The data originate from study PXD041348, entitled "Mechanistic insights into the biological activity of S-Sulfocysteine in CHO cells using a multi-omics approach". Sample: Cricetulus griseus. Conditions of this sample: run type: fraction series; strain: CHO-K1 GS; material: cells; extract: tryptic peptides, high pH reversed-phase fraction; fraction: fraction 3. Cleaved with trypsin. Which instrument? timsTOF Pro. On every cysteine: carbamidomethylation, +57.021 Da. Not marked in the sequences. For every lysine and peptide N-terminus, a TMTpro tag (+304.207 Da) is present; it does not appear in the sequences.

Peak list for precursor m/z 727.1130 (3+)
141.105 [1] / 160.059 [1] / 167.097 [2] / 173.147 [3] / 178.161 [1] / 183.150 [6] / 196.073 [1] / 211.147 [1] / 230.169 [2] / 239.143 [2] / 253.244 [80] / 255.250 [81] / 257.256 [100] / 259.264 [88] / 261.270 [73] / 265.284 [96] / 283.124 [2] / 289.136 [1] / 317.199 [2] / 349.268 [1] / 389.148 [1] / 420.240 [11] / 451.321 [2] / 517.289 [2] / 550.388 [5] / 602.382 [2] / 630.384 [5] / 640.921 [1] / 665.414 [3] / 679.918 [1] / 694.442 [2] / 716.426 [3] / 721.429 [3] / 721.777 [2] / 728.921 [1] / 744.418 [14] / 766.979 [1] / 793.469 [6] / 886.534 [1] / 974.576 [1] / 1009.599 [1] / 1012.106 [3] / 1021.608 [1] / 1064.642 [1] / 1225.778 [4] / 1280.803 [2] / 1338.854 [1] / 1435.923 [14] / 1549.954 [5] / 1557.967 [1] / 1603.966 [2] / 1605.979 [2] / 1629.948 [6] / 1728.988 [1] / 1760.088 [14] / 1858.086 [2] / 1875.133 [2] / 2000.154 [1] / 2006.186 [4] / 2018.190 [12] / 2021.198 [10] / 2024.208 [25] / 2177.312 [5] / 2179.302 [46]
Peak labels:
451.321 y1 +K
550.388 y2 +V
665.414 y3 +D
793.469 y4 +Q
1225.778 y5 +K
1338.854 y6 +I
1435.923 y7 +P
1549.954 y8 +N
1760.088 y10 +PL
420.240 b1 +D
517.289 b2 +P
630.384 b3 +L
744.418 b4 +N
1629.948 b9
1728.988 b10 +V
766.979 y8-NH3(2+)
602.382 a3
716.426 a4
721.429 p-NH3(3+)
Rank 1: DPLNPIKQDVK (confidence 90%)
Modified residues: only the fixed ones; Formula: C80[13C]21H170N18[15N]6O27; Theoretical neutral mass: 2178.3194 Da; Intensity explained: 13%; Cleavages seen: 10 of 10; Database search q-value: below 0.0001